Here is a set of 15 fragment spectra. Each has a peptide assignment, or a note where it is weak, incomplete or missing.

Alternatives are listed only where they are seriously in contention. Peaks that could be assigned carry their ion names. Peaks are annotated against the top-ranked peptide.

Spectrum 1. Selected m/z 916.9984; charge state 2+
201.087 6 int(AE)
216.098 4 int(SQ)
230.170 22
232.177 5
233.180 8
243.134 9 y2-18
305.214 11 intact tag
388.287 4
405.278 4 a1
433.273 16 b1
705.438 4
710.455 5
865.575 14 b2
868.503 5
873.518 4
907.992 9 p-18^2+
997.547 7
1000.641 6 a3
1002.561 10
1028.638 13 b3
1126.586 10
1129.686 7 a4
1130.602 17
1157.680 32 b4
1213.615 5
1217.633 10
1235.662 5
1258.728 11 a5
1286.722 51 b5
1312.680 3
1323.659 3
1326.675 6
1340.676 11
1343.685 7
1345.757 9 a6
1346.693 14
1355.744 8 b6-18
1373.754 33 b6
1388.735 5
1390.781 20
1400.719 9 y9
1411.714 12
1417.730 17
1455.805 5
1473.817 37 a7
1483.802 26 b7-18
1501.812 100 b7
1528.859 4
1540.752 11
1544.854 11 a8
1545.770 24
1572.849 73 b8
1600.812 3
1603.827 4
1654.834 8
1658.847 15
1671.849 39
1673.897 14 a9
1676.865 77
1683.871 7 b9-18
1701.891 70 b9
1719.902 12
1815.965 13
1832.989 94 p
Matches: {"[TMTpro]-QK[TMTpro]YEESQAEL": "confident, 99%"}
Chemical formula: C68[13C]14H131N15[15N]4O27
Intensity explained: 61%
Cleavages seen: 9 of 9
Protein match: Myosin heavy chain, cardiac muscle isoform isoform X3 (LOC103050634, A0A9F2QWV4)

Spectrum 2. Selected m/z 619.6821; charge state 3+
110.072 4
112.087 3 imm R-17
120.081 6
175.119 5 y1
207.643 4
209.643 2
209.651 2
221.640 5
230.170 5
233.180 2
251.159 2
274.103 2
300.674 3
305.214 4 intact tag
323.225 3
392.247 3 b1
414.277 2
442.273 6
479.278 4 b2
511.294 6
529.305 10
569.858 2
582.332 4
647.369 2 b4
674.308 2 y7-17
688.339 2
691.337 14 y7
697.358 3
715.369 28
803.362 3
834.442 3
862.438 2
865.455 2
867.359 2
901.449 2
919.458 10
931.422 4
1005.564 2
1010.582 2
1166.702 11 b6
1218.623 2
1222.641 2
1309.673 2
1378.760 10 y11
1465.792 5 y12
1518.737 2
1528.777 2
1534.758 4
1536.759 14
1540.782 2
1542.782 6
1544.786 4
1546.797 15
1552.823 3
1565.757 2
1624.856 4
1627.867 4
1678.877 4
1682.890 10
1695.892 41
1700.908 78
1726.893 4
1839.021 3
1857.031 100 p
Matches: {"[TMTpro]-SSPASK[TMTpro]PGSTSSR": "leaning, 75%"}

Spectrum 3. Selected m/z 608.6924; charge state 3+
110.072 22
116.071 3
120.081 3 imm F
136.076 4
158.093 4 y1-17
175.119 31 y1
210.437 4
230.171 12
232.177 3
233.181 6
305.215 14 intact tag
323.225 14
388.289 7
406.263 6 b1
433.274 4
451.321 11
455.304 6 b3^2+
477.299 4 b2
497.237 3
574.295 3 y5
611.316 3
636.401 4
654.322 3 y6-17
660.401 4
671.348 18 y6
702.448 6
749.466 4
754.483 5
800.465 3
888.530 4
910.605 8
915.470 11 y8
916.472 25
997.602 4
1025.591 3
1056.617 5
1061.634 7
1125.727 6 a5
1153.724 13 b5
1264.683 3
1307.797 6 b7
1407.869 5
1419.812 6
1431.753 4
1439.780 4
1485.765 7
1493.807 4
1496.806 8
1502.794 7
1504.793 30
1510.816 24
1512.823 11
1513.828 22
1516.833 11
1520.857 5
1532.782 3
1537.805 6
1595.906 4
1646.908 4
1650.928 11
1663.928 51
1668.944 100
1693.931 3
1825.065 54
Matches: {"[TMTpro]-TAK[TMTpro]PFPGVQN[Deamidated]R": "leaning, 80%", "[TMTpro]-TAK[TMTpro]PFPGVQ[Deamidated]NR": "doubtful, 20%"}
Protein match: Synaptopodin-2 (SYNPO2, A0A9F2R280)

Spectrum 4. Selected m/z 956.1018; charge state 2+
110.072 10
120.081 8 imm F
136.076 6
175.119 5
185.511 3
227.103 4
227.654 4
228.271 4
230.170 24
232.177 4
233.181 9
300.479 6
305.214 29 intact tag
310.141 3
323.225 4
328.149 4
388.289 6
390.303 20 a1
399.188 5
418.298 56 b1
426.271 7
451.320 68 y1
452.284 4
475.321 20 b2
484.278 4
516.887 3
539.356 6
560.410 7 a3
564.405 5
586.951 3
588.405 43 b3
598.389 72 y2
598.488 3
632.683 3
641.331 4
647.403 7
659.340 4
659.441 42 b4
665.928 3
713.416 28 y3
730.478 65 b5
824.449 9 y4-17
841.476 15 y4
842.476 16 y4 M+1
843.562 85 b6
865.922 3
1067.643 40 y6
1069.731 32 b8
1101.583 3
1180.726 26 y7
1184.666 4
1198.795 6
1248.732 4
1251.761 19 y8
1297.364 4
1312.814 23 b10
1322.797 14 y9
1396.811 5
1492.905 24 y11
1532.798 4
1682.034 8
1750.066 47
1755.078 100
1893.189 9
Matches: {"[TMTpro]-IGLAALIIQDFK[TMTpro] via the M+1 peak": "confident, 99%"}
Chemical formula: C78[13C]14H154N16[15N]4O22
Intensity explained: 68%
Cleavages seen: 10 of 11
Protein match: Probable arginine--tRNA ligase, mitochondrial (RARS2, A0A9F2WG75)

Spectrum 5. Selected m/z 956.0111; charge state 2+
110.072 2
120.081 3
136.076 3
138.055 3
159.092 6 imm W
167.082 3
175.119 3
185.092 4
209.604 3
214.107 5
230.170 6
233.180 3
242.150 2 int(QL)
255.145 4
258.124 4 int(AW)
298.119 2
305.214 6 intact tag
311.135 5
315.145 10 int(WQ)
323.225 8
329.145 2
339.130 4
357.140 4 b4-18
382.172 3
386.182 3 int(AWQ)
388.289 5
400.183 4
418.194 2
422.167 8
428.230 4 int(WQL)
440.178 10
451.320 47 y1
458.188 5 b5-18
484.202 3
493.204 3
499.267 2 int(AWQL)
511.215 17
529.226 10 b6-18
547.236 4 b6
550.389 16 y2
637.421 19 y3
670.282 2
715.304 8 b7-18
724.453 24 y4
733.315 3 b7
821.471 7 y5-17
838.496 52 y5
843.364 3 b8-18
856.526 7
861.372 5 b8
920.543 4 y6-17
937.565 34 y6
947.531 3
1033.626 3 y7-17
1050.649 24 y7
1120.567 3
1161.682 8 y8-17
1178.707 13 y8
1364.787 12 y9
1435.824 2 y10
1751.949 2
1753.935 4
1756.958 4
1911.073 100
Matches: {"ESGTTAWQLVNSSVK[TMTpro]": "confident, 99%"}
Chemical formula: C77[13C]7H136N20[15N]2O28
Intensity explained: 59%
Cleavages seen: 10 of 14
Protein match: Titin (TTN, A0A9F5I8Y1)

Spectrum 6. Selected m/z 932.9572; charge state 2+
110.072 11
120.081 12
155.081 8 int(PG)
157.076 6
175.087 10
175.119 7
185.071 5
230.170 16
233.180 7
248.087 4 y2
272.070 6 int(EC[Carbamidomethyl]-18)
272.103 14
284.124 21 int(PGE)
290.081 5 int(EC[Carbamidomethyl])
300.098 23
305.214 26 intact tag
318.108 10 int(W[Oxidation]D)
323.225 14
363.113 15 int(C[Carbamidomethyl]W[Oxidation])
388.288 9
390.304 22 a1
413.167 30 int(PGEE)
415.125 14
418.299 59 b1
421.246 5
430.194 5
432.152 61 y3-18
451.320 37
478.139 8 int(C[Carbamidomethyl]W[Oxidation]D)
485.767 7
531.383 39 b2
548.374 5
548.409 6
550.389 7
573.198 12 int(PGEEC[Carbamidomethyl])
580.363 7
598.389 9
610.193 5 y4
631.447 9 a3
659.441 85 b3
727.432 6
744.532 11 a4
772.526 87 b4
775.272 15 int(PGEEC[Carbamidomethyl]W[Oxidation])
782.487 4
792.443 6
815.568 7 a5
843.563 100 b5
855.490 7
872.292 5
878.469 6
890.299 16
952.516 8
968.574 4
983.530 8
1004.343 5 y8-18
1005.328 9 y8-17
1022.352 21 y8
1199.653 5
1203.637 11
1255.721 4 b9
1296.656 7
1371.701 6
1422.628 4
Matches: {"[TMTpro]-ILQLAPGEEC[Carbamidomethyl]W[Oxidation]DN": "fairly confident, 90%"}
Chemical formula: C75[13C]7H126N18[15N]2O27S
Intensity explained: 67%
Cleavages seen: 7 of 12
Protein match: Elongation factor Tu (TUFM, A0A9F2NV72)

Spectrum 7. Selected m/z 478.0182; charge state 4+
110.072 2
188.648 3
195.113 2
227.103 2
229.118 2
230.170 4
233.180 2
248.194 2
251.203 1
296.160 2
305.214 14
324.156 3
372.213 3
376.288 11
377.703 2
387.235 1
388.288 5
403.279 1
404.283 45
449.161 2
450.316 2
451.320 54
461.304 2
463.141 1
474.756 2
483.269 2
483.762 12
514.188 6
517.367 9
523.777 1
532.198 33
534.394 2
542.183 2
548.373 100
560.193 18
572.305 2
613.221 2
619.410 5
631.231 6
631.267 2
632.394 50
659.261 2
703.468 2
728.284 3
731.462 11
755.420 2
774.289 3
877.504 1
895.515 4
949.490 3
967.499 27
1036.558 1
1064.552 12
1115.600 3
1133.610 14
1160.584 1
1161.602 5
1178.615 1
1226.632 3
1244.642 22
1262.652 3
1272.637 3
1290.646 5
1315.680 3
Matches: unidentified

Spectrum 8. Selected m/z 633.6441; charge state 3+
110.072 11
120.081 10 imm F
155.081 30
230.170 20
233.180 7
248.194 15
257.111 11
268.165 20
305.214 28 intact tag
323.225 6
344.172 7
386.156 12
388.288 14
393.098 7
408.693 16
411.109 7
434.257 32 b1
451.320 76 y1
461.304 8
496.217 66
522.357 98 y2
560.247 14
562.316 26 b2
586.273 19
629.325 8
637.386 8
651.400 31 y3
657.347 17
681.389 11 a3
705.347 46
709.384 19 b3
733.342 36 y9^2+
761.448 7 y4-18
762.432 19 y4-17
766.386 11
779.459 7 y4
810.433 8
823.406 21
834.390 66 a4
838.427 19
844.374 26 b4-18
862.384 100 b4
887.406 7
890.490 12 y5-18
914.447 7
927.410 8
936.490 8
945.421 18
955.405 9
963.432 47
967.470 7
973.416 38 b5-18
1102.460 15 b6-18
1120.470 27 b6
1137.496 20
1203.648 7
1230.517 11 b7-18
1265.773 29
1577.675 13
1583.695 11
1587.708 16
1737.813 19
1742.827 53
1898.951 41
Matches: {"[TMTpro]-EQFEEEQEAK[TMTpro] with an aluminium ion in place of three protons (+23.958 Da); the site is not settled": "fairly confident, 90%"}

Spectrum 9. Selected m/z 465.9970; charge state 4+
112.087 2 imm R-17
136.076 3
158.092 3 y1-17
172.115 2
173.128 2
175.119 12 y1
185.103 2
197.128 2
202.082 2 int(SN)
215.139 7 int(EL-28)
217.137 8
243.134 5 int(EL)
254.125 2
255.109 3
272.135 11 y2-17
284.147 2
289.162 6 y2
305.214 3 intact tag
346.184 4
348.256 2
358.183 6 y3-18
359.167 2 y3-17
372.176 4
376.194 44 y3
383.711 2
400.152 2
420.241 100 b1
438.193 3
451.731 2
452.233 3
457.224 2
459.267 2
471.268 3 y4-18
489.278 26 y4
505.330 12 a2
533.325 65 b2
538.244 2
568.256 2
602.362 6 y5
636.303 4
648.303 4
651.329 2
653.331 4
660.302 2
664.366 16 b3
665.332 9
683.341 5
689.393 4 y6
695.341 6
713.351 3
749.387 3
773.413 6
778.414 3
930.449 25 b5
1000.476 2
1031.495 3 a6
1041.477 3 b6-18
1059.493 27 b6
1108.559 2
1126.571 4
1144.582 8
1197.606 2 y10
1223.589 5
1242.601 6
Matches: {"[TMTpro]-DIMLEELSLLSNR, carrying an aluminium ion in place of three protons (+23.958 Da) at an undetermined site": "fairly confident, 90%"}
Protein match: Myozenin-2 (MYOZ2, A0A9F2R268)

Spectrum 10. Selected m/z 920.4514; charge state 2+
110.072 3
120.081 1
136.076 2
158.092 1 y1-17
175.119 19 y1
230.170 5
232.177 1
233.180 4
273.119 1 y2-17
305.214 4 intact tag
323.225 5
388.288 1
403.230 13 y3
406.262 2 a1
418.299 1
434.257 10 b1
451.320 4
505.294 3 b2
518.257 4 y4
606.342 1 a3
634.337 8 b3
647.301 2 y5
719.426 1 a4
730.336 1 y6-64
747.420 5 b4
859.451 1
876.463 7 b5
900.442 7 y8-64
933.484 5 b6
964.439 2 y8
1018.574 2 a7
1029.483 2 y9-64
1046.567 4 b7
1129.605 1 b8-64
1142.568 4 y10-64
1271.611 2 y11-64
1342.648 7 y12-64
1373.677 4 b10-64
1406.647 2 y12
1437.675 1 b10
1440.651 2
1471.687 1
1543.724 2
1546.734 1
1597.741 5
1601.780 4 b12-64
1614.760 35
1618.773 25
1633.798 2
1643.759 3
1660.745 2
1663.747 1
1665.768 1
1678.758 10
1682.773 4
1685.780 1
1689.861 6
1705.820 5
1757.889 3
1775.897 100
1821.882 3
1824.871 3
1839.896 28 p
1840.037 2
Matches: {"[TMTpro]-EAEIQ[Deamidated]GLM[Oxidation]EDLDR": "confident, 99%"}
Chemical formula: C70[13C]7H127N17[15N]2O30S
Intensity explained: 39%
Cleavages seen: 11 of 12
Protein match: Protein S100 (S100A6, A0A9F2NIU9)

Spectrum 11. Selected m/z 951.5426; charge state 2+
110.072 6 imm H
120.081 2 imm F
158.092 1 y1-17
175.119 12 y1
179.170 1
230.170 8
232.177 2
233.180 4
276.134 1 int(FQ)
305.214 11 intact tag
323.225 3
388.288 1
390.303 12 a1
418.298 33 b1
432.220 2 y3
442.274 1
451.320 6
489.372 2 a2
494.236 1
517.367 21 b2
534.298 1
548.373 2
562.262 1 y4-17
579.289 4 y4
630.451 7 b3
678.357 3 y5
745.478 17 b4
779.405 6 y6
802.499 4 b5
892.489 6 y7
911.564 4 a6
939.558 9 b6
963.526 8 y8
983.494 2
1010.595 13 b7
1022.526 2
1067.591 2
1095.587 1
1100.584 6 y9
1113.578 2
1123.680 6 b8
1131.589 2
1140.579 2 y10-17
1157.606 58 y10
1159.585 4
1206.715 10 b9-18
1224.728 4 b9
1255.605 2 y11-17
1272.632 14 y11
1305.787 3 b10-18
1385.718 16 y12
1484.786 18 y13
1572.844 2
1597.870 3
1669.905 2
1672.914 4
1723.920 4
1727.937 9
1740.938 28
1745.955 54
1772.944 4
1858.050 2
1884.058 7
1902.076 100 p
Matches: {"[TMTpro]-LVIN[Deamidated]GHAITVFQER": "confident, 99%"}
Chemical formula: C80[13C]7H141N21[15N]2O24
Intensity explained: 72%
Cleavages seen: 12 of 13
Protein match: Glyceraldehyde-3-phosphate dehydrogenase (GAPDH, A0A9F2QX93)

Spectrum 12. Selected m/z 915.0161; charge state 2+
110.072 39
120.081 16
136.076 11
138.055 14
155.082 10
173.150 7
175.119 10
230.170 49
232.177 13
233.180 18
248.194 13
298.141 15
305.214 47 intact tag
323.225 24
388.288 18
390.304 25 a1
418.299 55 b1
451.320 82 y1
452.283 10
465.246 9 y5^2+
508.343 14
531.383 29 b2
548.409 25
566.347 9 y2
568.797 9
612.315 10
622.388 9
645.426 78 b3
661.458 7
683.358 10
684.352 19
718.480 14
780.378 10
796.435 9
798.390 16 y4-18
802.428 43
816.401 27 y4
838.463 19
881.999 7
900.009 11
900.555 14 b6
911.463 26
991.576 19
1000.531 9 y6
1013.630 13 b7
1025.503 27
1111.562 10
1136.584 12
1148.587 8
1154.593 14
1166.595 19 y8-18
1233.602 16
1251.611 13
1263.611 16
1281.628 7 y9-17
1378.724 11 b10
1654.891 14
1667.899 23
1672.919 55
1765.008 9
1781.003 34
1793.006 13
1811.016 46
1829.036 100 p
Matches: {"[TMTpro]-ILNPSAIPEDK[TMTpro] + an aluminium ion in place of three protons (+23.958 Da) (site open)": "fairly confident, 90%"}
Protein match: Myosin heavy chain, cardiac muscle isoform isoform X3 (LOC103050634, A0A9F2QWV4)

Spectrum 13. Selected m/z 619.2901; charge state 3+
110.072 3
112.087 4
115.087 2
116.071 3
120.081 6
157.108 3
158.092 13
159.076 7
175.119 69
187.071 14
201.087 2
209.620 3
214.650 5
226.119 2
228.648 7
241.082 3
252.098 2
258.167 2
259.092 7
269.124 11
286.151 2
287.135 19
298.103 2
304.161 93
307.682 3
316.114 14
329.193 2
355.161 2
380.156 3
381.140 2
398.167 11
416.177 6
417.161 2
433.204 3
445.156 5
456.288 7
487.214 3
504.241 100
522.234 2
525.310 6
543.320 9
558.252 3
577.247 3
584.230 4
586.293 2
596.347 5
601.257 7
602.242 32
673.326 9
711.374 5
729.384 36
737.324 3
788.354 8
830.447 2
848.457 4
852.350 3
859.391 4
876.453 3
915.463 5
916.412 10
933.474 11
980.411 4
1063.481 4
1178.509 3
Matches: no peptide assigned

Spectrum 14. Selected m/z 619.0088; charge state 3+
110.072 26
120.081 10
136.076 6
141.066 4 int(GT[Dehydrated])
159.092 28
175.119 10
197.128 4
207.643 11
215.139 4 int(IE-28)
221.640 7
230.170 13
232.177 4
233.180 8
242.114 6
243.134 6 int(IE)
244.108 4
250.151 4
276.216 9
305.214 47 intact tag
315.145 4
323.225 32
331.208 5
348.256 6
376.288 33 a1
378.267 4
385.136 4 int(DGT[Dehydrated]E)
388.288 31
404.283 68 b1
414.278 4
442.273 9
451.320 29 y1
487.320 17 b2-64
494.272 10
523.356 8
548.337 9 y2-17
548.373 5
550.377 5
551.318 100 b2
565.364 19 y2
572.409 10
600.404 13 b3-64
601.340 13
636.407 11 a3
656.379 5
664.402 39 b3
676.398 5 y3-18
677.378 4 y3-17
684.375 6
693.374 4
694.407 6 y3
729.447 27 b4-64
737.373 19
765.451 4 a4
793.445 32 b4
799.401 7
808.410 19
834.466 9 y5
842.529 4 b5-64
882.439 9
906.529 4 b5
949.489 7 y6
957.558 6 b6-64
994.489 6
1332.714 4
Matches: {"[TMTpro]-VM[Oxidation]IELDGT[Dehydrated]ENK[TMTpro]": "tentative, 60%", "[TMTpro]-VM[Oxidation]IELD[Dehydrated]GTENK[TMTpro]": "doubtful, 25%"}
Protein match: Alpha-enolase (LOC103048343, A0A9F2WH56)

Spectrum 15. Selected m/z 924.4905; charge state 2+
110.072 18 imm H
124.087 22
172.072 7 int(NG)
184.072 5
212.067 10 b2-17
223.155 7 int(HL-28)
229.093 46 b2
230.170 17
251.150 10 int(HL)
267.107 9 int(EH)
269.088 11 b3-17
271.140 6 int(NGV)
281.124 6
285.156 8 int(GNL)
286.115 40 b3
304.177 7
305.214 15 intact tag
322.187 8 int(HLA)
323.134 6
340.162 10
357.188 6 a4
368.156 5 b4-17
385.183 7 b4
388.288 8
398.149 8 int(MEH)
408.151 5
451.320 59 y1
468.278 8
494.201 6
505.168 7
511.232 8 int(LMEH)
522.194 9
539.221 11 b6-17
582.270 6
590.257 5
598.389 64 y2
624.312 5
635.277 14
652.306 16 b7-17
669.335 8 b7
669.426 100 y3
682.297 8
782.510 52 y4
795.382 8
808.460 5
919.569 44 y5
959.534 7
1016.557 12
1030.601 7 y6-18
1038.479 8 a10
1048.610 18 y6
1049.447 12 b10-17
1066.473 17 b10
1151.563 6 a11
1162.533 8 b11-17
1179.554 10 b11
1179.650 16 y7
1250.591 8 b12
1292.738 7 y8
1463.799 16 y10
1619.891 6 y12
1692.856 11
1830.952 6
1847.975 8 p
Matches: {"NNGVGNLMEHLAFK[TMTpro]": "confident, 99%"}
Chemical formula: C75[13C]7H131N21[15N]2O23S
Intensity explained: 78%
Cleavages seen: 11 of 13
Protein match: Cytochrome b-c1 complex subunit 1, mitochondrial (LOC103055348, A0A9F2MWI5)

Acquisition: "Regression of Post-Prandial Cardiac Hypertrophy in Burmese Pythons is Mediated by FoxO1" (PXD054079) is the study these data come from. The material is from Python bivittatus. The proteins underwent trypsin digestion. The instrument was Q Exactive HF-X. Charge deconvolution was applied to those fragments whose charge was readable.